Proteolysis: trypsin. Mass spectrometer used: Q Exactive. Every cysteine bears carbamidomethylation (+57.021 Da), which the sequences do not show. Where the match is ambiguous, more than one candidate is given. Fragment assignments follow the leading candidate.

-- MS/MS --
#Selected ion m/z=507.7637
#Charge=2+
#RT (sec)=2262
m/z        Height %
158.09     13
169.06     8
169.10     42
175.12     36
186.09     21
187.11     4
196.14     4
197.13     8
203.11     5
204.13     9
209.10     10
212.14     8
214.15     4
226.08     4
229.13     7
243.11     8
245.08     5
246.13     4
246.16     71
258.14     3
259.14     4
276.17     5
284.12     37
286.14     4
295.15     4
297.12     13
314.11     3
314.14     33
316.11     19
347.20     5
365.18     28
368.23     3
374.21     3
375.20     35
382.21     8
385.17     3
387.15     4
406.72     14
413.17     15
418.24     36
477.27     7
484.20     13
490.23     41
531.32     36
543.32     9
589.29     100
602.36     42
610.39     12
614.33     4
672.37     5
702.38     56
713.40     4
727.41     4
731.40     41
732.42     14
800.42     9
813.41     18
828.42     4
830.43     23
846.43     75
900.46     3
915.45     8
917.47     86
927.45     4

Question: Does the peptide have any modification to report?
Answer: Negative.

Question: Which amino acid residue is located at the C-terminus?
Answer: R (arginine).

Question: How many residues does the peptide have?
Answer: The peptide has 10 residues.

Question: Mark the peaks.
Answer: 917.47 = y9; 846.43 = y8; 169.10 = b2; 602.36 = y6; 731.40 = y7; 284.12 = b3; 175.12 = y1; 418.24 = y4; 531.32 = y5; 316.11 = int(ADE); 413.17 = b4; 158.09 = y1-NH3; 484.20 = b5; 245.08 = int(DE); 276.17 = y2; 347.20 = y3; 828.42 = y8-H2O; 259.14 = y2-NH3; 713.40 = y7-H2O; 387.15 = int(ADEA); 385.17 = a4

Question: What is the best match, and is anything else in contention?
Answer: PADEAIAATR
Confidence in the match: 99%
Other possibilities: none in contention

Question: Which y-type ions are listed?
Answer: y1, y2, y3, y4, y5, y6, y7, y8 and y9.

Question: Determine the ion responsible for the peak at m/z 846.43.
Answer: Identity of m/z 846.43: y8 - the last 8 residues (DEAIAATR), charge 1+.